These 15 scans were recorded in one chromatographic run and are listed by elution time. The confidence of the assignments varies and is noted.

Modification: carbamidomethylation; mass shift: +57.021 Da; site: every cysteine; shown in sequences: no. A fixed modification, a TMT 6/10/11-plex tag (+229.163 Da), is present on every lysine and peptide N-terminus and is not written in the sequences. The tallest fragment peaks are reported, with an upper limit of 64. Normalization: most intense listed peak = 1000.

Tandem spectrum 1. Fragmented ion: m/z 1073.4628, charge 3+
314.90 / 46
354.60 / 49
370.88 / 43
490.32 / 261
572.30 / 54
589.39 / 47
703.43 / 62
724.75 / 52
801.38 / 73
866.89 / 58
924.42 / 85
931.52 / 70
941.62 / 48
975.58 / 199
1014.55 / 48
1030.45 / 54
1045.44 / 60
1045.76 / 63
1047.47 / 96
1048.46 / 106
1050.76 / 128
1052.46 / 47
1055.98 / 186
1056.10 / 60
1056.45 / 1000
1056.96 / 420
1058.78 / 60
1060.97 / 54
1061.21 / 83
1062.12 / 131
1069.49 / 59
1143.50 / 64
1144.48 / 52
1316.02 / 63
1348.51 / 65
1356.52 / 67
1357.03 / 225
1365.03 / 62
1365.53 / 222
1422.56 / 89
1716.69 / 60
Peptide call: NNNNDNNNNDNDNNDNDNNNNVNK
P(correct): 0.90
Other contenders: none found
Calculated monoisotopic mass: 3217.3643 Da; Explained intensity: 14%; Source protein: Phosphoinositide phosphatase SAC1 (PF3D7_1354200, Q8IDF9); Precursor neutral mass: 3217.367 Da
Matched peaks:
490.32 → y2
801.38 → b5
931.52 → y6
1143.50 → b8
703.43 → y4
866.89 → y13^2+
572.30 → b3
589.39 → y3

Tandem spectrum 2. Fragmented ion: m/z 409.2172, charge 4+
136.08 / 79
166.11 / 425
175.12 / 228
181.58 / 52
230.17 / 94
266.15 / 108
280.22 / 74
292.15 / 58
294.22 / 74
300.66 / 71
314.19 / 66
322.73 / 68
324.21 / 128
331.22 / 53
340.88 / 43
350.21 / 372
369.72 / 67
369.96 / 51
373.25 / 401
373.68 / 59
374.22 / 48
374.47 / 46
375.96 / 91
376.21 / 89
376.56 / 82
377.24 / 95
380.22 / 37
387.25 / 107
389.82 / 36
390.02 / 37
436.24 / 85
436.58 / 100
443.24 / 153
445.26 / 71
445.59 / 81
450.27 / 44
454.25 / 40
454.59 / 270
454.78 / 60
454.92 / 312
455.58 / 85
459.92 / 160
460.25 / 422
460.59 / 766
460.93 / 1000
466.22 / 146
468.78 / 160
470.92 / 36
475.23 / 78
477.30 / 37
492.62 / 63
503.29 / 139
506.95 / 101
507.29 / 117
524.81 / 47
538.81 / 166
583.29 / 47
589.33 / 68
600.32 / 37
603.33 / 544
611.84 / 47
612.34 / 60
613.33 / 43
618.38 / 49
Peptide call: KGEYS[Phospho]AERR
P(correct): 0.99
Other contenders: none found
Calculated monoisotopic mass: 1632.8391 Da; Explained intensity: 30%; Source protein: RNA-binding protein, putative (PF3D7_1004400, Q8IJZ3); Precursor neutral mass: 1632.840 Da
Matched peaks:
603.33 → b7-98^2+
166.11 → y2^2+
175.12 → y1
538.81 → b6-98^2+
468.78 → b4^2+
443.24 → y3-17
503.29 → b5-98^2+
266.15 → y4^2+
387.25 → b3^2+
230.17 → whole tag
136.08 → Y immonium
475.23 → y8-98^2+
294.22 → b1^2+
300.66 → y5-98^2+
322.73 → b2^2+
314.19 → y2-17
331.22 → y2
600.32 → y5-98

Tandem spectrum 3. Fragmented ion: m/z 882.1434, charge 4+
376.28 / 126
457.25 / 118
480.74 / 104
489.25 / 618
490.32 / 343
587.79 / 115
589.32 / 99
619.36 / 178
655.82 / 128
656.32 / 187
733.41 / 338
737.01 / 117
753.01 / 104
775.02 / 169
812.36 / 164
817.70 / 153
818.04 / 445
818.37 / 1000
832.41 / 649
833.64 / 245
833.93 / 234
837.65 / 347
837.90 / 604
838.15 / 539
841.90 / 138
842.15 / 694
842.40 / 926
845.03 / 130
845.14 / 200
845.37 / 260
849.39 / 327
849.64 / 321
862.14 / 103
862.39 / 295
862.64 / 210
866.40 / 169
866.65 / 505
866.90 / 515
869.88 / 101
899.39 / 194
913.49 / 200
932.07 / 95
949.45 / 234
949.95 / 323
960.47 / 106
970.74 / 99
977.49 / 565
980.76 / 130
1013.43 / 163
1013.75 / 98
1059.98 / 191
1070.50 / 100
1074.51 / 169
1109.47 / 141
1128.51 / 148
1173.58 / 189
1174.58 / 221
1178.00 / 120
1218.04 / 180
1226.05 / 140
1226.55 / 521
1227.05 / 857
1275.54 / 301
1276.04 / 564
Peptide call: MVEQDAGNVHSNNRDQNS[Phospho]NEPM[Oxidation]NENK
P(correct): 0.50
Other contenders: MVEQDAGNVHS[Phospho]NNRDQNSNEPM[Oxidation]NENK (prob. 0.40)
Too few site-determining ions to place the modification firmly.
Source protein: Uncharacterized protein (PF3D7_1014900, Q8IJP6); Precursor neutral mass: 3524.544 Da
Matched peaks, taking the likeliest candidate:
832.41 → b5
489.25 → y6^2+
977.49 → y6
490.32 → y2
733.41 → y4
1174.58 → b9 iso1
913.49 → y6-64
1173.58 → b9
656.32 → b10^2+ iso1
619.36 → y3
1074.51 → b8
1226.05 → b20-98^2+
655.82 → b10^2+
376.28 → y1
457.25 → y6-64^2+
960.47 → b7
480.74 → y6-17^2+
589.32 → b3

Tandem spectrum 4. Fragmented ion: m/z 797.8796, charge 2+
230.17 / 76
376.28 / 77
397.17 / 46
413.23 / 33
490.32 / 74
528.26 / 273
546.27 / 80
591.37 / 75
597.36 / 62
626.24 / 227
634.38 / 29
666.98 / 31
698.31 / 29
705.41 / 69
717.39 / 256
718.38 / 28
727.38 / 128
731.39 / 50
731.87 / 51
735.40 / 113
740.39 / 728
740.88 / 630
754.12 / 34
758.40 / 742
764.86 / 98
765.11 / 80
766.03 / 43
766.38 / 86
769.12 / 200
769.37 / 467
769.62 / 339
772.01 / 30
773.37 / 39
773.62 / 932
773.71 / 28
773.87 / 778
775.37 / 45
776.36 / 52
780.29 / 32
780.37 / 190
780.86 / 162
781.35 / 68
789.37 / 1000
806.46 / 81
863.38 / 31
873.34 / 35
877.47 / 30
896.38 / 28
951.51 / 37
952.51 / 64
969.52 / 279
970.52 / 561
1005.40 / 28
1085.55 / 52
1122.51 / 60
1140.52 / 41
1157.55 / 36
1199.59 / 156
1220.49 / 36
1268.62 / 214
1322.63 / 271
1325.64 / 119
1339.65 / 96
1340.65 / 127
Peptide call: S[Phospho]NDYTNTNK
P(correct): 0.99
Other contenders: none found
Calculated monoisotopic mass: 1593.7442 Da; Explained intensity: 21%; Source protein: Transcription initiation factor IIF subunit beta, putative (PF3D7_1144600, Q8IHS1); Precursor neutral mass: 1593.745 Da
Matched peaks:
789.37 → precursor-17^2+
969.52 → y6
528.26 → b3-98
626.24 → b3
806.46 → y5
376.28 → y1
230.17 → whole tag
591.37 → y3
490.32 → y2
705.41 → y4
397.17 → b1
951.51 → y6-18
413.23 → b2-98

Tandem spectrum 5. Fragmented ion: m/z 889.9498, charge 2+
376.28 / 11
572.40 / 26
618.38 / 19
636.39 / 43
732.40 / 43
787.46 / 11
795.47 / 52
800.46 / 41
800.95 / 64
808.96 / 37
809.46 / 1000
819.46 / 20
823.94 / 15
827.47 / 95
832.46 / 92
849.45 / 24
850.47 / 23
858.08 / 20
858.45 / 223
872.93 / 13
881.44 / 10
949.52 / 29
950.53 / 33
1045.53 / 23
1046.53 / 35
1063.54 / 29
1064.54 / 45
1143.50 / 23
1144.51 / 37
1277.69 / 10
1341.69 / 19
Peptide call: RNYS[Phospho]PTDM[Oxidation]IK
P(correct): 0.90
Other contenders: none found
Calculated monoisotopic mass: 1777.8840 Da; Explained intensity: 12%; Source protein: peptidylprolyl isomerase (PF3D7_0812500, Q8IAW1); Precursor neutral mass: 1777.885 Da
Matched peaks:
636.39 → y3
732.40 → b4-98
950.53 → y6 iso1
949.52 → y6
572.40 → y3-64
1045.53 → b7-98
1143.50 → b7
618.38 → y3-18
376.28 → y1
881.44 → precursor-17^2+

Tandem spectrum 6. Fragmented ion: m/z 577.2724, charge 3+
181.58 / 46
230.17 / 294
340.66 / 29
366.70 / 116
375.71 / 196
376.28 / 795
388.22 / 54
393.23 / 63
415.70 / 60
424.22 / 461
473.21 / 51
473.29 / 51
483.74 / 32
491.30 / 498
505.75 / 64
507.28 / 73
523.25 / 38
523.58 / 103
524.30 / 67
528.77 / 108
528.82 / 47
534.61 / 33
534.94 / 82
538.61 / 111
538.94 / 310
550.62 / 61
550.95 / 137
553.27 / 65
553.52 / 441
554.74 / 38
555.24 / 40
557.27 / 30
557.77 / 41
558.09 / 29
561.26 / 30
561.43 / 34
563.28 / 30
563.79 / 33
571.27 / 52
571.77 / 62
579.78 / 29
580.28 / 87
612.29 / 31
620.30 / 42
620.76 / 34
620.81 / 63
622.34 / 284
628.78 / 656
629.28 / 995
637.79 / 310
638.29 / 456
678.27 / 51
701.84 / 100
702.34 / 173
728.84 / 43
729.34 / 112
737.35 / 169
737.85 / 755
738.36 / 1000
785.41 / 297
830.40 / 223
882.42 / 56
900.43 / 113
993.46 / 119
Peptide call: YNS[Phospho]RDYMDK
P(correct): 0.99
Other contenders: none found
Calculated monoisotopic mass: 1728.7948 Da; Explained intensity: 47%; Source protein: Ran-binding protein, putative (PF3D7_1353400, Q8IDG6); Precursor neutral mass: 1728.795 Da
Matched peaks:
629.28 → b8-98^2+ iso1
376.28 → y1
628.78 → b8-98^2+
491.30 → y2
424.22 → b5-98^2+
785.41 → y4
230.17 → whole tag
622.34 → y3
366.70 → b4-98^2+
900.43 → y5
528.77 → y6^2+
507.28 → b2
505.75 → b6-98^2+
620.81 → y8-98^2+ iso1
393.23 → b1
882.42 → y5-18
571.27 → precursor-18^3+
473.29 → y2-18
473.21 → b5^2+
620.30 → y8-98^2+
555.24 → b6^2+ iso1
554.74 → b6^2+
563.28 → y7-98^2+

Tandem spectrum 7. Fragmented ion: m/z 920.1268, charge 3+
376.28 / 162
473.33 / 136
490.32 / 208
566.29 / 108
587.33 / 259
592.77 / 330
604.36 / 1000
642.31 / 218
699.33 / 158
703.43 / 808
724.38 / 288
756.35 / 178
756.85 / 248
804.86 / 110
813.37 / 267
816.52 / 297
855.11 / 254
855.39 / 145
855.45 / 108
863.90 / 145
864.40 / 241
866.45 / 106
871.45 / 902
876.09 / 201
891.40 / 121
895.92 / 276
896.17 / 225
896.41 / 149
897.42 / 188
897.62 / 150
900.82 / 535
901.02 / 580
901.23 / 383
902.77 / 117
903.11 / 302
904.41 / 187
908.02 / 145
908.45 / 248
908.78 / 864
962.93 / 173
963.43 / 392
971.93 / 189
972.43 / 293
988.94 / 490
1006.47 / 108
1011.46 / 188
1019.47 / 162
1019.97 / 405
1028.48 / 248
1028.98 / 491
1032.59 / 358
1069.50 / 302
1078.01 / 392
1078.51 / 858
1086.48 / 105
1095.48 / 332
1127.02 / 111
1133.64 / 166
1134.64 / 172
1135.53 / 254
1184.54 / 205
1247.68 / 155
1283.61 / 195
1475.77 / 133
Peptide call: DLEHGSSNDVNNNTDTLVNNK
P(correct): 0.99
Other contenders: none found
Calculated monoisotopic mass: 2757.3571 Da; Explained intensity: 55%; Source protein: Surface protein P113 (P113, Q8ILP3); Precursor neutral mass: 2757.359 Da
Matched peaks:
604.36 → y3
1078.51 → b18^2+ iso1
703.43 → y4
1028.98 → b17^2+ iso1
1019.97 → b17-17^2+
1078.01 → b18^2+
963.43 → b16-17^2+
1032.59 → y7
592.77 → b9^2+
816.52 → y5
972.43 → b16^2+ iso1
724.38 → b4
813.37 → b13^2+
587.33 → b3
756.85 → b12^2+ iso1
1028.48 → b17^2+
864.40 → b14^2+ iso1
642.31 → b10^2+
490.32 → y2
1184.54 → b9
1283.61 → b10
971.93 → b16^2+
756.35 → b12^2+
962.93 → b16-18^2+
1134.64 → y8 iso1
1133.64 → y8
376.28 → y1
1019.47 → b17-18^2+
699.33 → b11^2+
1247.68 → y9
855.39 → b14-17^2+
863.90 → b14^2+
1475.77 → y11
804.86 → b13-17^2+

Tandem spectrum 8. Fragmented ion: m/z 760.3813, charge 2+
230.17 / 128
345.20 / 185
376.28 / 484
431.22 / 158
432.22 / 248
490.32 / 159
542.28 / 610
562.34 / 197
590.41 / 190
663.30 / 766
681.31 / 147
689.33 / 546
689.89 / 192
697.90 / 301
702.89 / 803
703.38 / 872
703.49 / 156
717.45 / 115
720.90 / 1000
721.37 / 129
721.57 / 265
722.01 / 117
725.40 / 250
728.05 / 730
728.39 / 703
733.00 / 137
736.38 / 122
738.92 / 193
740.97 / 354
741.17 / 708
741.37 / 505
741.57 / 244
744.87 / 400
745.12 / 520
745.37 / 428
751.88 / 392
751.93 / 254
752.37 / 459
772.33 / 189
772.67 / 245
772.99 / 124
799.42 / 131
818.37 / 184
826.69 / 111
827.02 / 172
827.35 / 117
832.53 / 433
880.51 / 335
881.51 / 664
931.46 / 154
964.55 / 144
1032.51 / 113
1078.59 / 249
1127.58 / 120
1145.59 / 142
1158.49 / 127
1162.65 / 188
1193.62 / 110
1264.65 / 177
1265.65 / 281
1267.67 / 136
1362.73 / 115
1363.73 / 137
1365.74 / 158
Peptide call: DNT[Phospho]YNLNK
P(correct): 0.90
Other contenders: none found
Calculated monoisotopic mass: 1518.7485 Da; Explained intensity: 13%; Source protein: Uncharacterized protein (PF3D7_0313000, O77363); Precursor neutral mass: 1518.748 Da
Matched peaks:
542.28 → b3-98
376.28 → y1
751.88 → precursor-17^2+
880.51 → y5
345.20 → b1
490.32 → y2
230.17 → whole tag
717.45 → y4

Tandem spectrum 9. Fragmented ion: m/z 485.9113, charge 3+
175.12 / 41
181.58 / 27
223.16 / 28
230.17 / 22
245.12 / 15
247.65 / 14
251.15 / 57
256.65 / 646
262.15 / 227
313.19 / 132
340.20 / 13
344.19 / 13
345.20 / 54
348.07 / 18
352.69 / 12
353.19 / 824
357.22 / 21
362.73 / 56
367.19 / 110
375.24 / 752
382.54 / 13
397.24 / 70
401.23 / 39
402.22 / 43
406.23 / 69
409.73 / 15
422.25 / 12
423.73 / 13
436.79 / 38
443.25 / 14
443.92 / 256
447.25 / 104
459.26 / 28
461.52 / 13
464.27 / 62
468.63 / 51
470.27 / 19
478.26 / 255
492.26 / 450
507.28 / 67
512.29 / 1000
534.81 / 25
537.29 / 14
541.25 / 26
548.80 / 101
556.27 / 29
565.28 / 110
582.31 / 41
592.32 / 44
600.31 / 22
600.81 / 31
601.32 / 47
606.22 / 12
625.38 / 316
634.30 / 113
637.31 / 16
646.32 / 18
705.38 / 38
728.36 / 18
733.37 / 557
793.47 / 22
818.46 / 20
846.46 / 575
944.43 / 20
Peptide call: DGYS[Phospho]VIHLSR
P(correct): 0.99
Other contenders: none found
Calculated monoisotopic mass: 1454.7122 Da; Explained intensity: 71%; Source protein: Nucleoplasmin-like domain-containing protein (PF3D7_0813300, C0H4U4); Precursor neutral mass: 1454.712 Da
Matched peaks:
512.29 → y4
375.24 → y3
256.65 → y4^2+
846.46 → b6-98
733.37 → b5-98
492.26 → b7-98^2+
625.38 → y5
262.15 → y2
313.19 → y5^2+
634.30 → b4-98
565.28 → b3
548.80 → b8-98^2+
397.24 → y7-98^2+
507.28 → y9-98^2+
251.15 → internal IH
362.73 → y6^2+
345.20 → b1
592.32 → b9-98^2+
402.22 → b2
175.12 → y1
556.27 → y9^2+
223.16 → internal IH-28
541.25 → b7^2+
230.17 → whole tag
793.47 → y7-98
357.22 → y3-18
944.43 → b6
728.36 → precursor^2+
245.12 → y2-17
537.29 → a3
247.65 → y4-18^2+

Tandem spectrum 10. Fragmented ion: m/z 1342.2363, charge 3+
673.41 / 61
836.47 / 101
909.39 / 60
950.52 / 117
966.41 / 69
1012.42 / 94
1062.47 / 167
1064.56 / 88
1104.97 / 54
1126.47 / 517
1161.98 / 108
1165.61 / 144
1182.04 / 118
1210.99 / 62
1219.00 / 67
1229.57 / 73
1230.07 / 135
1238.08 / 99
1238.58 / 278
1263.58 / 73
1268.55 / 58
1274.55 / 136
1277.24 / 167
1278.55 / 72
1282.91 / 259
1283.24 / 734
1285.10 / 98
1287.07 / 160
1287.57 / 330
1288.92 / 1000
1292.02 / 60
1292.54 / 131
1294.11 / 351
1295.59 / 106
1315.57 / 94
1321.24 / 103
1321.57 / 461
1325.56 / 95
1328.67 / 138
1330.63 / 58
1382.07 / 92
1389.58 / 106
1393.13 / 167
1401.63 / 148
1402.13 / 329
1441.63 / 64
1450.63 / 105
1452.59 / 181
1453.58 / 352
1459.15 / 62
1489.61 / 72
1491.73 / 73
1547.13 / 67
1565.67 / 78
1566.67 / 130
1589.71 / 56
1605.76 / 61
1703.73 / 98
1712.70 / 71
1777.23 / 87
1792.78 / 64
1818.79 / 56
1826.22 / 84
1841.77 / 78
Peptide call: DNENM[Oxidation]YNPNDIHNNNYNNYYTNNYS[Phospho]VEK
P(correct): 0.99
Other contenders: none found
Calculated monoisotopic mass: 4023.7049 Da; Explained intensity: 34%; Source protein: Inner membrane complex protein 1e, putative (PF3D7_0304100, O97229); Precursor neutral mass: 4023.687 Da
Matched peaks:
1126.47 → b7
1287.57 → y18^2+ iso1
1238.58 → y18-98^2+ iso1
1452.59 → b10
1062.47 → b7-64
1287.07 → y18^2+
1165.61 → y8-98
1328.67 → y9-98
1566.67 → b11 iso1
950.52 → y6-98
1295.59 → y19-98^2+
836.47 → y5-98
1238.08 → y18-98^2+
1703.73 → y11
1012.42 → b6
1064.56 → y7-98
1565.67 → b11
1491.73 → y10-98
1263.58 → y8
1278.55 → y18-17^2+
1441.63 → y21-17^2+
673.41 → y4-98
1605.76 → y11-98
1589.71 → y10
1104.97 → y15^2+

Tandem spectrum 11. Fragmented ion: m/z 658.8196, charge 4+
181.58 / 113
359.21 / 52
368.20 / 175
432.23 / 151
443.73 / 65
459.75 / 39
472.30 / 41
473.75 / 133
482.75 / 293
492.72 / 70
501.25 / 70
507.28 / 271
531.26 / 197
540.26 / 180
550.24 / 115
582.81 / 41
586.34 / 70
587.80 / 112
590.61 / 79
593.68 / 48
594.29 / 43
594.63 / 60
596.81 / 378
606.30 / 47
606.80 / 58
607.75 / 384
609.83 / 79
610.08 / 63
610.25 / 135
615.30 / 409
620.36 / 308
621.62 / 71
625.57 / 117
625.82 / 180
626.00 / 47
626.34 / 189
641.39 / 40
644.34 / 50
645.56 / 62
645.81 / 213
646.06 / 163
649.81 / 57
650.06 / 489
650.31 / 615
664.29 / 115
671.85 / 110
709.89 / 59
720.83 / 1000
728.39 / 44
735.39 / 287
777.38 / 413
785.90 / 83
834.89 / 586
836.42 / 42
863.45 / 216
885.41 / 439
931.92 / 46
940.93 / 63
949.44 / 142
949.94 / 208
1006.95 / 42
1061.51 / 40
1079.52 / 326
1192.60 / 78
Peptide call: YNLDQTDILLDDSNS[Phospho]ERRR
P(correct): 0.55
Other contenders: YNLDQTDILLDDS[Phospho]NSERRR (prob. 0.40)
Too few site-determining ions to place the modification firmly.
Source protein: Patatin-like phospholipase, putative (PF3D7_0209100, O96176); Precursor neutral mass: 2631.249 Da
Matched peaks, taking the likeliest candidate:
720.83 → y11^2+
834.89 → y13^2+
885.41 → y14^2+
777.38 → y12^2+
615.30 → y10-98^2+
607.75 → y9^2+
1079.52 → b7
620.36 → b3
735.39 → b4
507.28 → b2
863.45 → b5
949.94 → y15^2+ iso1
949.44 → y15^2+
664.29 → y10^2+
550.24 → y8^2+
671.85 → y11-98^2+
785.90 → y13-98^2+
590.61 → y14^3+
1192.60 → b8
501.25 → y8-98^2+
492.72 → y7^2+
443.73 → y7-98^2+
940.93 → y15-17^2+
728.39 → y12-98^2+
1006.95 → y16^2+
836.42 → y14-98^2+
1061.51 → b7-18

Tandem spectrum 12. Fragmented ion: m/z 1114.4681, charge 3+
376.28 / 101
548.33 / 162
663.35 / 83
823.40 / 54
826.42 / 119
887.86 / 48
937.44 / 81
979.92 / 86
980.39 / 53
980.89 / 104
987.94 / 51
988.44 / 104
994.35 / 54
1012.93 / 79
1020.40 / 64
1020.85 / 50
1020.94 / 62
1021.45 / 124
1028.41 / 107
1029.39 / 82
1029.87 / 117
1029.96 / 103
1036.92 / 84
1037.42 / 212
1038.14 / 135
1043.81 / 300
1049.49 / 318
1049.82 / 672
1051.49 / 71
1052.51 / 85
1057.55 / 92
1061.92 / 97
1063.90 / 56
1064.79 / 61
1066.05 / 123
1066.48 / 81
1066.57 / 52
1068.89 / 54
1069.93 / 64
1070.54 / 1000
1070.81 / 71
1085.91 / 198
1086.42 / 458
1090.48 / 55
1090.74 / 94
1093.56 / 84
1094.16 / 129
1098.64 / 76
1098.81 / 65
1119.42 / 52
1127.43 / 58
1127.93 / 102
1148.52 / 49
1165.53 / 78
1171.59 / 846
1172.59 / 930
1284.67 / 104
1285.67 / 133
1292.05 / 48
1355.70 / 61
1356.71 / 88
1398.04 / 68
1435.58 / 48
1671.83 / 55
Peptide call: HNNNNNNNS[Phospho]S[Phospho]GDNSNAITPFYDGDK
P(correct): 0.40
Other contenders: HNNNNNNNSS[Phospho]GDNS[Phospho]NAITPFYDGDK (prob. 0.35); HNNNNNNNS[Phospho]SGDNS[Phospho]NAITPFYDGDK (prob. 0.25)
Too few site-determining ions to place the modification firmly.
Source protein: SCD domain-containing protein (PF3D7_1456500, Q8IKR4); Precursor neutral mass: 3340.382 Da
Matched peaks, taking the likeliest candidate:
1070.54 → y7
1172.59 → y8 iso1
1171.59 → y8
1086.42 → b17^2+ iso1
1085.91 → b17^2+
548.33 → y3
1285.67 → y9 iso1
826.42 → y5
1284.67 → y9
1127.93 → b18-17^2+
376.28 → y1
1356.71 → y10 iso1
1036.92 → b17-98^2+
663.35 → y4
937.44 → b6
1165.53 → b8
1051.49 → b7
1355.70 → y10
1127.43 → b18-18^2+
823.40 → b5
1020.85 → b16-17^2+

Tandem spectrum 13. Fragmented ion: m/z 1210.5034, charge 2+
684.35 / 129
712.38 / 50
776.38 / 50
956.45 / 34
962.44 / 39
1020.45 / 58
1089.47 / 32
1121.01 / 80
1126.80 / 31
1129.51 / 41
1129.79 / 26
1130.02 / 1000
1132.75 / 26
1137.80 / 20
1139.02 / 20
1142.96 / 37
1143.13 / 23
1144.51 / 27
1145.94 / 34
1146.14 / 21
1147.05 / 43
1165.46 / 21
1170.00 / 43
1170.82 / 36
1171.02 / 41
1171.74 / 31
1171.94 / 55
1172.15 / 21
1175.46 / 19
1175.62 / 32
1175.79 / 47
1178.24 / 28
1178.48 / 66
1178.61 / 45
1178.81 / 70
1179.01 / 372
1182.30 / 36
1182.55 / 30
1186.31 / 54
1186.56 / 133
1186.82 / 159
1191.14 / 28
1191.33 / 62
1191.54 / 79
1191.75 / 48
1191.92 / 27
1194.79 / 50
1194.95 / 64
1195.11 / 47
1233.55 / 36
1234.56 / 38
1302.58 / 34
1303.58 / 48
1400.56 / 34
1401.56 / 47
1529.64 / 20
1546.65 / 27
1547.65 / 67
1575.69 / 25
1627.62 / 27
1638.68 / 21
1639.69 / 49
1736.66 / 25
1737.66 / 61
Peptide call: GM[Oxidation]INDEDS[Phospho]AAEYDFSFQR
P(correct): 0.90
Other contenders: none found
Calculated monoisotopic mass: 2418.9878 Da; Explained intensity: 18%; Source protein: non-specific serine/threonine protein kinase (PF3D7_0317200, O77385); Precursor neutral mass: 2418.992 Da
Matched peaks:
684.35 → y5
1020.45 → b7
712.38 → b5-64
776.38 → b5
1303.58 → y11-98 iso1
1401.56 → y11 iso1
962.44 → y7
1234.56 → y10 iso1
1233.55 → y10
1400.56 → y11
956.45 → b7-64
1302.58 → y11-98
1089.47 → b8-98
1546.65 → y13-98
1144.51 → y9-18
1736.66 → b13
1638.68 → b13-98

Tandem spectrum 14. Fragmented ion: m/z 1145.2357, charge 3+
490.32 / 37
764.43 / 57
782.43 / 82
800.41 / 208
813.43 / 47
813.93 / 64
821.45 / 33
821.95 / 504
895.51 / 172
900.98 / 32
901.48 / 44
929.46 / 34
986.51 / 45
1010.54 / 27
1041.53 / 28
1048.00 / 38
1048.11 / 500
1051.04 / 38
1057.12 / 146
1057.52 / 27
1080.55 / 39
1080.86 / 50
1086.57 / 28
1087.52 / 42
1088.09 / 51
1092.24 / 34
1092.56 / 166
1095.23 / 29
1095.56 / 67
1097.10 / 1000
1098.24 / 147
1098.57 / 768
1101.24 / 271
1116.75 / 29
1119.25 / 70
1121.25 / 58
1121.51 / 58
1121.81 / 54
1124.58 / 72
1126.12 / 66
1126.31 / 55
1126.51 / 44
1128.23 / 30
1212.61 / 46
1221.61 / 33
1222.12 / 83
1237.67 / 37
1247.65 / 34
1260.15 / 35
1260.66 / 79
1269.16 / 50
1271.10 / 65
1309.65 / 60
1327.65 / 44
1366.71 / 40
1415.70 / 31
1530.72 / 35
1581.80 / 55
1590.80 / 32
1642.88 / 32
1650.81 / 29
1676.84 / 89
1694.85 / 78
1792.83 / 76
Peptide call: NNINDEQIKNGTTS[Phospho]EINDIYENK
P(correct): 0.45
Other contenders: NNINDEQIKNGT[Phospho]TSEINDIYENK (prob. 0.25); NNINDEQIKNGTT[Phospho]SEINDIYENK (prob. 0.20)
Too few site-determining ions to place the modification firmly.
Source protein: Uncharacterized protein (PF3D7_1139800, Q8IHW8); Precursor neutral mass: 3432.685 Da
Matched peaks, taking the likeliest candidate:
800.41 → b5
895.51 → y5
782.43 → y4
1694.85 → y13-98
1792.83 → y13
1124.58 → y7
764.43 → b9^2+
1212.61 → b17^2+
1366.71 → y9
1237.67 → y8
490.32 → y2
929.46 → b6
821.45 → b10^2+
1010.54 → y6
1057.52 → b7

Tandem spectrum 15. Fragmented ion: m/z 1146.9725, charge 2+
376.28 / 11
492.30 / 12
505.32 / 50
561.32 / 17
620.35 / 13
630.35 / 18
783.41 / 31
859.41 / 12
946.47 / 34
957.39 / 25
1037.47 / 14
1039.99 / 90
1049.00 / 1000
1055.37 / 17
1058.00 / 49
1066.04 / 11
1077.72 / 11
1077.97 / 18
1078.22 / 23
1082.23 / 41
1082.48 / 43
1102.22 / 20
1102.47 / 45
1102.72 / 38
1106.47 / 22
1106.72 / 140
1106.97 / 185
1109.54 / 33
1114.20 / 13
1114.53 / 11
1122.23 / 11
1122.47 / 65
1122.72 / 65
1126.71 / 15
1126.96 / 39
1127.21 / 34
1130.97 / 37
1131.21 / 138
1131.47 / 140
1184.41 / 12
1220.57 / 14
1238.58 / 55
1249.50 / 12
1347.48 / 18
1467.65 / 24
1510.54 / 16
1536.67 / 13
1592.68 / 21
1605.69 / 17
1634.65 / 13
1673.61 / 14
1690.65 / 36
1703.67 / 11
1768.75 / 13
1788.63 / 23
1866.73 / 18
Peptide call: VYS[Phospho]S[Phospho]NDEYYYDEK
P(correct): 0.99
Other contenders: none found
Calculated monoisotopic mass: 2291.9318 Da; Explained intensity: 18%; Source protein: PH domain-containing protein (PF3D7_1141300, Q8IHV2); Precursor neutral mass: 2291.930 Da
Matched peaks:
1238.58 → y7
505.32 → y2
1690.65 → b11-98
946.47 → y5
1109.54 → y6
783.41 → y4
957.39 → b6-98
1467.65 → y9
1788.63 → b11
1866.73 → y12-98
1347.48 → b8
1055.37 → b6
561.32 → b3-98
1510.54 → b9
1673.61 → b10
1220.57 → y7-18
620.35 → y3
1634.65 → y10
1536.67 → y10-98
492.30 → b2
1249.50 → b8-98
1184.41 → b7
1703.67 → y11-98
376.28 → y1

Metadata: The sample was taken from Plasmodium falciparum 3D7. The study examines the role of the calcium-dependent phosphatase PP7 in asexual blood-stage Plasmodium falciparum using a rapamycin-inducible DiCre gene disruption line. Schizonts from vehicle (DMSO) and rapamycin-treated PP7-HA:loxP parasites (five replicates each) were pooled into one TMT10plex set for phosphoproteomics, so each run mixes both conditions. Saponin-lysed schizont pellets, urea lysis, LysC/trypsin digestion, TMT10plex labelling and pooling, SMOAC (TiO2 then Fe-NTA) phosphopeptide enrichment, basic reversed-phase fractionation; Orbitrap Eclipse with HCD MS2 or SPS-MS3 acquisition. Recorded for this sample: strain: 3D7 DiCre PP7-HA:loxP; material: schizonts (saponin-lysed parasite pellet); medium: RPMI 1640 with Albumax II in human erythrocytes; extract: SMOAC phosphopeptide enrichment, basic reversed-phase fractionation; tmt channels: vehicle (DMSO) vs rapamycin-induced PP7 disruption, 5 each; fraction: fraction 4. Digestion: trypsin. Instrument: Orbitrap Eclipse (fragmentation by CID).